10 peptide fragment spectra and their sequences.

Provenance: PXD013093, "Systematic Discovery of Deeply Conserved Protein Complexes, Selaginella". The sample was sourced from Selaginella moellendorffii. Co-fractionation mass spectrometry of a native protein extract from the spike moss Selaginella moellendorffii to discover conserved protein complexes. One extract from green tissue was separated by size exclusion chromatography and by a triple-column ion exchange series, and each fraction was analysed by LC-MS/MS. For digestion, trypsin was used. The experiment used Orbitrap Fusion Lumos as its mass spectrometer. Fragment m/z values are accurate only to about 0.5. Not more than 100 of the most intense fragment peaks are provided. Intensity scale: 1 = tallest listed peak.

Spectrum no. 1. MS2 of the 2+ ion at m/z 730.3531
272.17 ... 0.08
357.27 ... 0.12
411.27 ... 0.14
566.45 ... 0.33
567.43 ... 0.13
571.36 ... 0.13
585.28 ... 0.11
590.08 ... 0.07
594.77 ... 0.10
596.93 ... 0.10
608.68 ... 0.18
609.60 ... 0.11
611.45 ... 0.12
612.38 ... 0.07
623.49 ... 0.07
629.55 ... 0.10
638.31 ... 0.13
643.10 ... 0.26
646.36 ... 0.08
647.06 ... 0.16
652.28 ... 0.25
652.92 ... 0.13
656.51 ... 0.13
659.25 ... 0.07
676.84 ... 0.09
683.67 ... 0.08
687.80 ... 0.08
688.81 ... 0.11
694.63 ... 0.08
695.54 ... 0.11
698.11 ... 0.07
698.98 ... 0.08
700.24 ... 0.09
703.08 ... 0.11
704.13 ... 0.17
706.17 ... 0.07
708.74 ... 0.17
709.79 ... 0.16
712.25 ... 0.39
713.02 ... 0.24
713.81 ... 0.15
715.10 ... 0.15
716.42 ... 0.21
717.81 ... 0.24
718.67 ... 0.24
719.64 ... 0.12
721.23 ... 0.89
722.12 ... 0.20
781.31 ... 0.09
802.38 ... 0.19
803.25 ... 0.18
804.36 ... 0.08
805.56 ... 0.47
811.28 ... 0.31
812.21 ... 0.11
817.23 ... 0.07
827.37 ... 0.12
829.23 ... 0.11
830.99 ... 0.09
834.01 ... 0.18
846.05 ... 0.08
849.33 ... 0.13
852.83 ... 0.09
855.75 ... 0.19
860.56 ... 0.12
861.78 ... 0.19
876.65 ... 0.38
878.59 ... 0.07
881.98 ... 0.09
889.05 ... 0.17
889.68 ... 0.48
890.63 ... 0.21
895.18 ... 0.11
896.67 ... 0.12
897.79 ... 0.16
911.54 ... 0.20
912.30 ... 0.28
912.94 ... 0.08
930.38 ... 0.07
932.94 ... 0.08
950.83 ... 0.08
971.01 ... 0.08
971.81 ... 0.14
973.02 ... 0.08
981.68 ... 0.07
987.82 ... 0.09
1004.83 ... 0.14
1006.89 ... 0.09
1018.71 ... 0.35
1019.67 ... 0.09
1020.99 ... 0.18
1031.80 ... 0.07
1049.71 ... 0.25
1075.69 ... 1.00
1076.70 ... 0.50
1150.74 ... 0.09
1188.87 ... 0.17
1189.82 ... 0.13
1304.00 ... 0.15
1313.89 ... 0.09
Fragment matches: y3 411.27; y5 611.45; y7 889.68; y8 1018.71; y9 1075.69; y10 1188.87; b3 272.17; b6 571.36; b9 950.83; b10 1049.71; b11 1150.74; b12 1313.89; b7-18 716.42; b10-18 1031.80; precursor-18^2 721.23; y7 M+1 890.63; y8 M+1 1019.67; y9 M+1 1076.70; y10 M+1 1189.82
Peptide candidates:
- GVDLGEYDTVTYK | 99%
Elemental formula: C65H98N14O24
Explained intensity: 31%
Bond coverage: 9 of 12
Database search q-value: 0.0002

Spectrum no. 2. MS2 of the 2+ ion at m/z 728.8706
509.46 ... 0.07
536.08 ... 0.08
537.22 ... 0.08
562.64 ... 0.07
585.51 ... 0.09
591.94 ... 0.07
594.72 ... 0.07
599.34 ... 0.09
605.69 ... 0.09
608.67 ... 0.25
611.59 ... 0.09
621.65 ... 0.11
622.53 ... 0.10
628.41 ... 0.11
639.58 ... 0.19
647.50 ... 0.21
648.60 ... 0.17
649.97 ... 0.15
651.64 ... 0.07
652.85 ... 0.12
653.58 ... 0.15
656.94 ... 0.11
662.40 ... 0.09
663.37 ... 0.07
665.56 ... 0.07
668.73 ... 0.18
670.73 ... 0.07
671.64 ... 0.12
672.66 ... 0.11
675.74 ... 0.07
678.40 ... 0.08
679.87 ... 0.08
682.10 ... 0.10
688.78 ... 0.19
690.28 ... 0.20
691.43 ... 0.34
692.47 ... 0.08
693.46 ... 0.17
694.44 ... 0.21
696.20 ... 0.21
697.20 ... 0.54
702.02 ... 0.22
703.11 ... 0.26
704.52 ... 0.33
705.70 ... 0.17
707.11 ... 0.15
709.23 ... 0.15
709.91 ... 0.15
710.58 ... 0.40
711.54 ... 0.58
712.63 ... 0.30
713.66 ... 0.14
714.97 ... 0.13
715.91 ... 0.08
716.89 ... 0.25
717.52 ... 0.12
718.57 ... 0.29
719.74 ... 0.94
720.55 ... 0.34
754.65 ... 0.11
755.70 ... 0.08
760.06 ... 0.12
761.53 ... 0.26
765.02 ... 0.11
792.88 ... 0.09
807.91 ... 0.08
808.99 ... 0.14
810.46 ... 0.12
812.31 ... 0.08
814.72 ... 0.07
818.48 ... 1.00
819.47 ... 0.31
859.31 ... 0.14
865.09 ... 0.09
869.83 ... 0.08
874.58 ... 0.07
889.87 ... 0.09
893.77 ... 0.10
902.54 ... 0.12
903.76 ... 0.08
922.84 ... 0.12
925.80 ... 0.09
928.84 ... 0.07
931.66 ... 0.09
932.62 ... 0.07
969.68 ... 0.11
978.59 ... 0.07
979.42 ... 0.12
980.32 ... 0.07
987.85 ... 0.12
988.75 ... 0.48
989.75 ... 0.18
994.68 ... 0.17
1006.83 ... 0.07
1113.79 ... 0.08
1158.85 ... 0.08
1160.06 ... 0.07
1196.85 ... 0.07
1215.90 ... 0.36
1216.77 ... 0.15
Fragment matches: y7 647.50; y8 704.52; y9 761.53; y10 818.48; y11 931.66; y12 988.75; y14 1158.85; y15 1215.90; y15^2 608.67; b7 639.58; b6-17 509.46; b7-18 621.65; a7 611.59; precursor-18^2 719.74; y8 M+1 705.70; y10 M+1 819.47; y12 M+1 989.75; y15 M+1 1216.77
Peptide candidates:
- LQGGLGIGGGPGGM(ox)GGR | 99%
Elemental formula: C59H101N21O20S
Explained intensity: 32%
Bond coverage: 8 of 16
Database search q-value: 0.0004

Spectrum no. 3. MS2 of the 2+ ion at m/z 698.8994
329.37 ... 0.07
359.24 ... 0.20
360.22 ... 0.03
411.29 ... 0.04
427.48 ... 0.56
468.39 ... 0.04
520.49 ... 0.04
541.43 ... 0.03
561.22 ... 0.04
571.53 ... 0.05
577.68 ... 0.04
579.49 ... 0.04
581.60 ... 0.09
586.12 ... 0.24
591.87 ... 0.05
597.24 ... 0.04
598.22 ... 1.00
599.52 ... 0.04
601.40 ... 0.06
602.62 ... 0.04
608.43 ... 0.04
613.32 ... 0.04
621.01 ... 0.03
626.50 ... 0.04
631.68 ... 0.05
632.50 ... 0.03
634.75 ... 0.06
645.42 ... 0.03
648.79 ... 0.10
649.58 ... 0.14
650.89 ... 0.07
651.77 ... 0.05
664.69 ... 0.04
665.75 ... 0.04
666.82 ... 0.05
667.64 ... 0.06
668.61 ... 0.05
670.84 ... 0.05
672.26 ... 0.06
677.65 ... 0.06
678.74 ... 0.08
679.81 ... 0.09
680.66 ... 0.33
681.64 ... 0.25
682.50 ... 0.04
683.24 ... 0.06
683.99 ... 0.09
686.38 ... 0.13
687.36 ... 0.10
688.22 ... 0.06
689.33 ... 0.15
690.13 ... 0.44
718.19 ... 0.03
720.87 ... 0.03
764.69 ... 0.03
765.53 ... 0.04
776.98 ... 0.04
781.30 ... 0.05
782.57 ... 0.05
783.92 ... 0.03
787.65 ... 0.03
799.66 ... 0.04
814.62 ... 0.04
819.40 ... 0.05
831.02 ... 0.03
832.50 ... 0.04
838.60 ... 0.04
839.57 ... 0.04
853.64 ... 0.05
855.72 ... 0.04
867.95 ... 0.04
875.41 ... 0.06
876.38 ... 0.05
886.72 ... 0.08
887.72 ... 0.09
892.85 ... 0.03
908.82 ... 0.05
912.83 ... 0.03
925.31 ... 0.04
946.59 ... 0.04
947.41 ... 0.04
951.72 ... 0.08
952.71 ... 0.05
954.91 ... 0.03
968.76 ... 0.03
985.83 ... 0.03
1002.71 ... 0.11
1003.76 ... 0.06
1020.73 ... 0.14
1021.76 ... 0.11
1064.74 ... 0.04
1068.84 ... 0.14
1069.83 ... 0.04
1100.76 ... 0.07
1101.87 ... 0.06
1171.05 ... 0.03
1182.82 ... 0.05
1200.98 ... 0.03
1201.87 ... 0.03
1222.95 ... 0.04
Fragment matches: y3 329.37; y7 782.57; y8 853.64; y8^2 427.48; b7 686.38; b10 1068.84; y4-17 468.39; y10-17 1064.74; b4-18 411.29; y11^2 or y5 598.22; precursor-18^2 690.13; b10 M+1 1069.83
Peptide candidates:
- SDILDAALLRPGR | 99%
Elemental formula: C60H105N19O19
Explained intensity: 32%
Bond coverage: 4 of 12
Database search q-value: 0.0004

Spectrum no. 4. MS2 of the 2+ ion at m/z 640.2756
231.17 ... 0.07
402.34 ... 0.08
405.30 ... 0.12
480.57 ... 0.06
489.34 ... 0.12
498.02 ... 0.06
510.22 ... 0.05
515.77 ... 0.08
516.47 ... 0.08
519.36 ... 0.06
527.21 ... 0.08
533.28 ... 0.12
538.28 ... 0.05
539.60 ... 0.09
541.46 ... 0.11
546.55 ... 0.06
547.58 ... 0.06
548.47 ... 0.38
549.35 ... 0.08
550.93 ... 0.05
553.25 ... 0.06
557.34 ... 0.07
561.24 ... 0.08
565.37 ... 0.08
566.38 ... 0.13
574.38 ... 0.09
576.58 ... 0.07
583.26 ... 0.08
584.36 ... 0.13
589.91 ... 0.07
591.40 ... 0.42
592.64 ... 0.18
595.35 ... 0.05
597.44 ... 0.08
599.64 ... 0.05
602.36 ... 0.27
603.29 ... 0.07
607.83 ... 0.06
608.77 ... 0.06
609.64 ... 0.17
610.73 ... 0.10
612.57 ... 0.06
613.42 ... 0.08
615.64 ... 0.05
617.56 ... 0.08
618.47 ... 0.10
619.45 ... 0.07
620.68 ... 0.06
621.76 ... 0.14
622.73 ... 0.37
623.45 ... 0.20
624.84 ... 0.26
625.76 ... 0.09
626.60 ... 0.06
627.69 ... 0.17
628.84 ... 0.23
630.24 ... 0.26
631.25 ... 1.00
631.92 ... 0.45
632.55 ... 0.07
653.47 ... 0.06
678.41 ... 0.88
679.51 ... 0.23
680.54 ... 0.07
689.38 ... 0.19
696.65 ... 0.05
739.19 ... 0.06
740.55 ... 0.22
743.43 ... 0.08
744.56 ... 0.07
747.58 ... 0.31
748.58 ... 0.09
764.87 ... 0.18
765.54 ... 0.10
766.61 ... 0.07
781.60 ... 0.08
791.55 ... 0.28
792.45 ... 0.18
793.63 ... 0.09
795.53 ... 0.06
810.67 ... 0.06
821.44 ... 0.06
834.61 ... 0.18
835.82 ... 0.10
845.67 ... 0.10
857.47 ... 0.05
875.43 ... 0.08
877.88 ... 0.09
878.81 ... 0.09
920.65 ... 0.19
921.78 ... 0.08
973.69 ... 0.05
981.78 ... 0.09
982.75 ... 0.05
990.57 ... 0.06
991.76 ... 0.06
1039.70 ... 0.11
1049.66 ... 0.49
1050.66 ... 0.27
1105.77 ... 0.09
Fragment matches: y3 405.30; y4 591.40; y5 678.41; y6 791.55; y7 920.65; y8 1049.66; y9^2 589.91; b2 231.17; b4 489.34; b5 602.36; b6 689.38; b7 875.43; b8 990.57; b5-18 584.36; b7-18 857.47; y4-17 or a5 574.38; precursor-18^2 631.25; b5 M+1 603.29; y5 M+1 679.51; y6 M+1 792.45; y7 M+1 921.78; y8 M+1 1050.66
Peptide candidates:
- TEEELSWDDR | 99%
Elemental formula: C53H78N14O23
Explained intensity: 39%
Bond coverage: 8 of 9
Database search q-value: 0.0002

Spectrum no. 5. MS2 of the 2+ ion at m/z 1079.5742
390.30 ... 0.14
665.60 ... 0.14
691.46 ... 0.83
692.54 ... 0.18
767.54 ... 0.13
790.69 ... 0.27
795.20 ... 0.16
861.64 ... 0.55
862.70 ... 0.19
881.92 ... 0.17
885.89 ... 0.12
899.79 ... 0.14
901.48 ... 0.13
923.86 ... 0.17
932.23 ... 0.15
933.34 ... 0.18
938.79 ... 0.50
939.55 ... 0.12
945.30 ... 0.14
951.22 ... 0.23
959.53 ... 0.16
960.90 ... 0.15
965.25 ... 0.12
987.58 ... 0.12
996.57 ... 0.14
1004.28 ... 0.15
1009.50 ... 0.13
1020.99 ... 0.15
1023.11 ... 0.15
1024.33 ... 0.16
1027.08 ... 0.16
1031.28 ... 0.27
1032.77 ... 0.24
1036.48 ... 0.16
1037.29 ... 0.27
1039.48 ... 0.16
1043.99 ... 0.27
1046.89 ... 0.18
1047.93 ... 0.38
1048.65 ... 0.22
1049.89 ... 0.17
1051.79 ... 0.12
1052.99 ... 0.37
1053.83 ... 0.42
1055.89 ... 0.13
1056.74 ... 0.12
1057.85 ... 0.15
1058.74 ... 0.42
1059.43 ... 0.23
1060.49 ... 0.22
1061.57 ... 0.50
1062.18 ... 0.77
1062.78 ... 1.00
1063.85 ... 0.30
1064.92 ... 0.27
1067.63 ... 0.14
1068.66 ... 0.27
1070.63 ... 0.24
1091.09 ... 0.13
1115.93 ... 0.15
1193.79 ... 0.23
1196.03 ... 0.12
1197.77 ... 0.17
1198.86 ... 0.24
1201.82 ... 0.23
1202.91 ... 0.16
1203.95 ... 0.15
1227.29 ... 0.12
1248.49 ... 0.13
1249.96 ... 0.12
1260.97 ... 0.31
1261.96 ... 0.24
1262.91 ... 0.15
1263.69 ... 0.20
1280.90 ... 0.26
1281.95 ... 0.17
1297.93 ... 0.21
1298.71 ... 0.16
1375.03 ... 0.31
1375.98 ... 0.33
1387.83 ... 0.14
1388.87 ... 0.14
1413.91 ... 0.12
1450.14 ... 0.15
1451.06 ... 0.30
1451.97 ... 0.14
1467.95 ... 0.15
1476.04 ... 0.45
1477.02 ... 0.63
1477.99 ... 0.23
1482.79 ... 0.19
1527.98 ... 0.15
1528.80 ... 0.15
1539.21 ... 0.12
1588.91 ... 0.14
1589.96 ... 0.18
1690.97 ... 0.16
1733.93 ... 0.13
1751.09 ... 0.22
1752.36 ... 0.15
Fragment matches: y4 390.30; y7 691.46; y8 790.69; y9 861.64; y10 960.90; y13 1260.97; y14 1375.03; y15 1476.04; y16 1588.91; y16^2 795.20; b11 1198.86; b12 1297.93; b14 1467.95; b6-18 665.60; b7-17 767.54; b9-17 938.79; b12-17 1280.90; b17-18 1751.09; y7 M+1 692.54; y9 M+1 862.70; y13 M+1 1261.96; b12-17 M+1 1281.95; y14 M+1 1375.98
Peptide candidates:
- QLLNTLTNGDQVAVSTIGGEK | 99%
Elemental formula: C91H156N26O34
Explained intensity: 28%
Bond coverage: 9 of 20
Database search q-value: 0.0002

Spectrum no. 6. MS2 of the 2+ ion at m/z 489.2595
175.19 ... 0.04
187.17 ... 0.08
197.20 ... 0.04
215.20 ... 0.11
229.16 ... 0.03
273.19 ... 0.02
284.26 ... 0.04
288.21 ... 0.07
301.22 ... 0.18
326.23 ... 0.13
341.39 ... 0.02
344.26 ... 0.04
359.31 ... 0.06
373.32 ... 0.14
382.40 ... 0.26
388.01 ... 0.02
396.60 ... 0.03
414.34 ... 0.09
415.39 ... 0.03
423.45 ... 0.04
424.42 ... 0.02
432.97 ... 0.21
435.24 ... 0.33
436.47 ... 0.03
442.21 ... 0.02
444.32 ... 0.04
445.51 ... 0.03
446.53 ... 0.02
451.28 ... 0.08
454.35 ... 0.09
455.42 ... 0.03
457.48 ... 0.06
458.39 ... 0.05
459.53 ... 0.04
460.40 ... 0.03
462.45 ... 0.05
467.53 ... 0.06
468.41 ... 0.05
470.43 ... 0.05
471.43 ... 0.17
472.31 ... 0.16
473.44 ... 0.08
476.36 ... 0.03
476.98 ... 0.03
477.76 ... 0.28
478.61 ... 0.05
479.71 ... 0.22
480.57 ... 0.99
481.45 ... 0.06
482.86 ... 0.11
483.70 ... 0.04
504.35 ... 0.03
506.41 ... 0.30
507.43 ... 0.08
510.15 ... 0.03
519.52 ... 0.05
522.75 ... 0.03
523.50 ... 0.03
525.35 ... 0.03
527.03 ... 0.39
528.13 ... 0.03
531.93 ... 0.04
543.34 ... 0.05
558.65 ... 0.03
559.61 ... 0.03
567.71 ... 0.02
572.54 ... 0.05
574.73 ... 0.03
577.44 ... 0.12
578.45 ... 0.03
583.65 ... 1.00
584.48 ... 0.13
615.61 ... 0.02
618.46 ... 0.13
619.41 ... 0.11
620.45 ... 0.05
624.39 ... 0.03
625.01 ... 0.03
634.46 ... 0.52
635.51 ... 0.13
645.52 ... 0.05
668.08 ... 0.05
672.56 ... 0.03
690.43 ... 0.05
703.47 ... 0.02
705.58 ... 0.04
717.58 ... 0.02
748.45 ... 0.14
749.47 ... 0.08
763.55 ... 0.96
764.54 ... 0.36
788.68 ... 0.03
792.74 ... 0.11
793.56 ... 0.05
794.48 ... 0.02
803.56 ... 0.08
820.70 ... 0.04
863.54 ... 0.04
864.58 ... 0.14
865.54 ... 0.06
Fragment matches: y1 175.19; y3 435.24; y4 506.41; y5 577.44; y6 634.46; y7 763.55; y7^2 382.40; y8 864.58; y8^2 432.97; b2 215.20; b3 344.26; b6 543.34; b7 690.43; b8 803.56; b2-18 197.20; b3-18 326.23; b5-18 454.35; b6-18 525.35; a4 or y7-18^2 373.32; precursor-18^2 480.57; b5-18 M+1 455.42; y4 M+1 507.43; y5 M+1 578.45; y6 M+1 635.51; y7 M+1 764.54; y8 M+1 865.54
Peptide candidates:
- ITEGAAM(ox)IR | 99%
Elemental formula: C40H72N12O14S
Explained intensity: 49%
Bond coverage: 8 of 8
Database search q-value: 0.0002

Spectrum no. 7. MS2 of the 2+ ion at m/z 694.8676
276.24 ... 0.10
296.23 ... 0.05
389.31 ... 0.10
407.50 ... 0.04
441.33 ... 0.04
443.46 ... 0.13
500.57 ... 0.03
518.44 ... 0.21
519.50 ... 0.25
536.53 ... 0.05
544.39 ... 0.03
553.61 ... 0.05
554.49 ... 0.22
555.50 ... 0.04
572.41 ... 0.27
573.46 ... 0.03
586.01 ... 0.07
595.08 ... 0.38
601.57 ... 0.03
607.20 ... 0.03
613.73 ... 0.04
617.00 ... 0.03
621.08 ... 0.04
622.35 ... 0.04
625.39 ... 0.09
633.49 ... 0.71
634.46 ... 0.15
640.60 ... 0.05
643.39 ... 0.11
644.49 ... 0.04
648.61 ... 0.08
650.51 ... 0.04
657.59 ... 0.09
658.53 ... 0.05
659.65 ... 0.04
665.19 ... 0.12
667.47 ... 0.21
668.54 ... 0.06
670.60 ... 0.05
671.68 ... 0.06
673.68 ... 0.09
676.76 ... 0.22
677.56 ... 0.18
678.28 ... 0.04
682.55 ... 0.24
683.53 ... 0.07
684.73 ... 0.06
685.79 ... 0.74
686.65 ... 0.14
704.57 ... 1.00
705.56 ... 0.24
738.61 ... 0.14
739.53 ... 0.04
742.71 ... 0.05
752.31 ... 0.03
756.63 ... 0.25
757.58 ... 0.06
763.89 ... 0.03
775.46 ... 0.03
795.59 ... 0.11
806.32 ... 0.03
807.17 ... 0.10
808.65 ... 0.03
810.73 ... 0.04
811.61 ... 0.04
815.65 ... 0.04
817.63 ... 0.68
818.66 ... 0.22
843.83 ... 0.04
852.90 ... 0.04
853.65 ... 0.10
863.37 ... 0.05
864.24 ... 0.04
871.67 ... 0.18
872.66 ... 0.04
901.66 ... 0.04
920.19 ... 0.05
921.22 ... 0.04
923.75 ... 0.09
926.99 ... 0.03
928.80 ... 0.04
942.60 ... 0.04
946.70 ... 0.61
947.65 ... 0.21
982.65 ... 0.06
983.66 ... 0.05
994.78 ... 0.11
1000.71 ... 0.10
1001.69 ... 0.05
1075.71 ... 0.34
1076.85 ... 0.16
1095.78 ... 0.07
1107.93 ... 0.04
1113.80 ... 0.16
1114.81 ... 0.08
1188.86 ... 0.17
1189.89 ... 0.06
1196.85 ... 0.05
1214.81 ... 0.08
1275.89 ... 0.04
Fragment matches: y2 276.24; y3 389.31; y4 518.44; y5 633.49; y6 704.57; y7 817.63; y8 946.70; y9 1075.71; y10 1188.86; y10^2 595.08; y11 1275.89; b4 443.46; b5 572.41; b7 756.63; b8 871.67; b9 1000.71; b10 1113.80; b11 1214.81; y4-18 500.57; b5-18 554.49; b6-18 667.47; b7-18 738.61; b8-18 853.65; b9-18 982.65; b10-18 1095.78; b11-18 1196.85; a6 657.59; precursor-18^2 685.79; b5 M+1 573.46; y5 M+1 634.46; b6-18 M+1 668.54; y6 M+1 705.56; b7-18 M+1 739.53; b7 M+1 757.58; y7 M+1 818.66; b8 M+1 872.66; y8 M+1 947.65; b9 M+1 1001.69; y9 M+1 1076.85; b10 M+1 1114.81; y10 M+1 1189.89
Peptide candidates:
- LSLEEIADEITR | 99%
Elemental formula: C59H101N15O23
Explained intensity: 69%
Bond coverage: 11 of 11
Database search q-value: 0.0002

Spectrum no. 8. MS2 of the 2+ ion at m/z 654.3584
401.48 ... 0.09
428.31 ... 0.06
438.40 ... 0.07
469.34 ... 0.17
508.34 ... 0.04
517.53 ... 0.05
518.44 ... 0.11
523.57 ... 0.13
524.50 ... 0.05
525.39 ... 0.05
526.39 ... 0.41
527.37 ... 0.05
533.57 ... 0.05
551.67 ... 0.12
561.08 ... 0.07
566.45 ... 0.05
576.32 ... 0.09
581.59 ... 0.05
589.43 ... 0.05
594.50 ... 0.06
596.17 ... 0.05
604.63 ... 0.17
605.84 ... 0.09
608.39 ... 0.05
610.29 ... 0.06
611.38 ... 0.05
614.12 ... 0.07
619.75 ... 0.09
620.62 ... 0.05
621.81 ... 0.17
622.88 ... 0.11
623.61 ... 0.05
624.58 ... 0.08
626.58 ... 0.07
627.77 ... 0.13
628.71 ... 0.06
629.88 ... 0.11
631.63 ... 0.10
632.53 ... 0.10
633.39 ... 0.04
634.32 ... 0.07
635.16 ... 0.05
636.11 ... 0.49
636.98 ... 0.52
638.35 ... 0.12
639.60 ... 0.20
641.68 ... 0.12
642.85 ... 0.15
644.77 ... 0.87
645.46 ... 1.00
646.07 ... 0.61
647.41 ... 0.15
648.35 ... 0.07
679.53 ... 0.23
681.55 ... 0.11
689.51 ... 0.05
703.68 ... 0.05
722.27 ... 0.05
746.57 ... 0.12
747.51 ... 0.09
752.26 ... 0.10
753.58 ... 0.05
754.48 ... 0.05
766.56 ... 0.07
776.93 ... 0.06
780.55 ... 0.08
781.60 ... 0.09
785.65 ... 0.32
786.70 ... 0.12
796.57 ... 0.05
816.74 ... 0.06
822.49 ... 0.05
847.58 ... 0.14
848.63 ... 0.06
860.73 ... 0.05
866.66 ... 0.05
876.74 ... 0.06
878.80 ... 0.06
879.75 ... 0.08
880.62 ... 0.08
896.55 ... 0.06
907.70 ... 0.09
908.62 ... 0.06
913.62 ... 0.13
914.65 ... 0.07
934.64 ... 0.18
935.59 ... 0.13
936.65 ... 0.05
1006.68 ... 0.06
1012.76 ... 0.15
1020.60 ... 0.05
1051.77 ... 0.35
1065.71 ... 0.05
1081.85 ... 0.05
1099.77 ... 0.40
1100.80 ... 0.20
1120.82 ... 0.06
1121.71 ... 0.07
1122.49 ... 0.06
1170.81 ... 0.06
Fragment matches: y3 401.48; y7 785.65; y8 913.62; y9 1012.76; y10 1099.77; y11 1170.81; b9 907.70; b10 1020.60; y10-18 1081.85; precursor-18^2 645.46; y7 M+1 786.70; b9 M+1 908.62; y8 M+1 914.65; y10 M+1 1100.80
Peptide candidates:
- HASVQPTADIIR | 99%
Elemental formula: C56H94N18O18
Explained intensity: 22%
Bond coverage: 7 of 11
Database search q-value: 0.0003

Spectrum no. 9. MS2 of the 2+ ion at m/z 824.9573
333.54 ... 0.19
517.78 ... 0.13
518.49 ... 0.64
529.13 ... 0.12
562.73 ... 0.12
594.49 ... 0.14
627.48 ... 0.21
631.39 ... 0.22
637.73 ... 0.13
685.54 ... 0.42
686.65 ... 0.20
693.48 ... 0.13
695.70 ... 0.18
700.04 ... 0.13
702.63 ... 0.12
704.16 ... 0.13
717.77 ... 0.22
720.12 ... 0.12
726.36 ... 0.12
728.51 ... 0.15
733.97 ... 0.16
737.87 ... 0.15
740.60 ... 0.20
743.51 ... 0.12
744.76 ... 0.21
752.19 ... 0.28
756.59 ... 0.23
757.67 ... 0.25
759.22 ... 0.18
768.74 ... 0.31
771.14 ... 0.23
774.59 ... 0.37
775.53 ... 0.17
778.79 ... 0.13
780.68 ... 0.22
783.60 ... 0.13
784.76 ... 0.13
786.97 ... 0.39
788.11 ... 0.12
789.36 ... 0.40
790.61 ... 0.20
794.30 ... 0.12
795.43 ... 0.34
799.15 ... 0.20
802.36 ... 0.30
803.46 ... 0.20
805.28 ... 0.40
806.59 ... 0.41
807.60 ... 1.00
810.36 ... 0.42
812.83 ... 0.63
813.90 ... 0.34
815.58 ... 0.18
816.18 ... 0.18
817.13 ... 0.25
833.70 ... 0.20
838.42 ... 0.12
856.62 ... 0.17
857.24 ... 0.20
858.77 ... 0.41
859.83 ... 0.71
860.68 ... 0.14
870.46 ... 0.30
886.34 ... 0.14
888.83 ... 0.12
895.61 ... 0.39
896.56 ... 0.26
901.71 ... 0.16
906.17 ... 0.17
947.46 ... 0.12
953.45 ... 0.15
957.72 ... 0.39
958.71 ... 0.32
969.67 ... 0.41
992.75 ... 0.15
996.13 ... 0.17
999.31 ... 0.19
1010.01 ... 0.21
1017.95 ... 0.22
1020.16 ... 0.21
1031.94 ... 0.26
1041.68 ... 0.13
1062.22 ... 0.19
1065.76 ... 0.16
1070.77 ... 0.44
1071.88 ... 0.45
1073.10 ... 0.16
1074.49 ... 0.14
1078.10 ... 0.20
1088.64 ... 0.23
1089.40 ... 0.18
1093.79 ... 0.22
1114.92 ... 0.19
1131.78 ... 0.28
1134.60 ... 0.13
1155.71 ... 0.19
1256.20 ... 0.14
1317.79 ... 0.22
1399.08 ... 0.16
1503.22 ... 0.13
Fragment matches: y4 518.49; y5 631.39; y7 858.77; y8 957.72; y9 1070.77; y12 1399.08; y12^2 700.04; b10 1131.78; b7-17 774.59; precursor-18^2 816.18; b7-17 M+1 775.53
Peptide candidates:
- YSTNLLVNLLGQWK | 90%
Elemental formula: C77H121N19O21
Explained intensity: 14%
Bond coverage: 6 of 13
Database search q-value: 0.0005

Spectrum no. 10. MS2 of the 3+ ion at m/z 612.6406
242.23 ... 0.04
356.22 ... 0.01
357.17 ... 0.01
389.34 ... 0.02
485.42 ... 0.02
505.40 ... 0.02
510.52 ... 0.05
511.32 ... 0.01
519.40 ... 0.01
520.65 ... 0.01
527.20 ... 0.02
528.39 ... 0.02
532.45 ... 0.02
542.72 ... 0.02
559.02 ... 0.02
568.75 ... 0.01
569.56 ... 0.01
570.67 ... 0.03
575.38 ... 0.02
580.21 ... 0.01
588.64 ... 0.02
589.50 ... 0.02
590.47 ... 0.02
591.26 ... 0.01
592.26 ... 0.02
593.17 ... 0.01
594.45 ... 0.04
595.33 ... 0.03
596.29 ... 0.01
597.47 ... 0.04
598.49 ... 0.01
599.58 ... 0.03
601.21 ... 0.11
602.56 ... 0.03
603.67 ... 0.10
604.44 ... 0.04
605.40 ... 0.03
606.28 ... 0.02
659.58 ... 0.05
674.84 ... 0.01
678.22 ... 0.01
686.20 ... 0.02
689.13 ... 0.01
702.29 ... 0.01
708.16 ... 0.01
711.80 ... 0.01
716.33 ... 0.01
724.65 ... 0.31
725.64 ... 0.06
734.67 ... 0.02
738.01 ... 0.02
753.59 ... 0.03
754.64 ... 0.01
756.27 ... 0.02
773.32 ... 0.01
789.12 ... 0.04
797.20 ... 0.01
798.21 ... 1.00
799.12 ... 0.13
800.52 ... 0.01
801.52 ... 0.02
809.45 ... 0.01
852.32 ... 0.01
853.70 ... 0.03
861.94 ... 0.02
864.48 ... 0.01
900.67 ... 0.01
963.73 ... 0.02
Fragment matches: y7 753.59; y13^2 724.65; y14^2 798.21; b2 242.23; b3 389.34; b9^2 542.72; y14-18^2 789.12; b11-18^2 590.47; y7 M+1 754.64
Peptide candidates:
- LQFPLEHAFGGSEFTR | 90%
Elemental formula: C85H122N22O24
Explained intensity: 51%
Bond coverage: 3 of 15
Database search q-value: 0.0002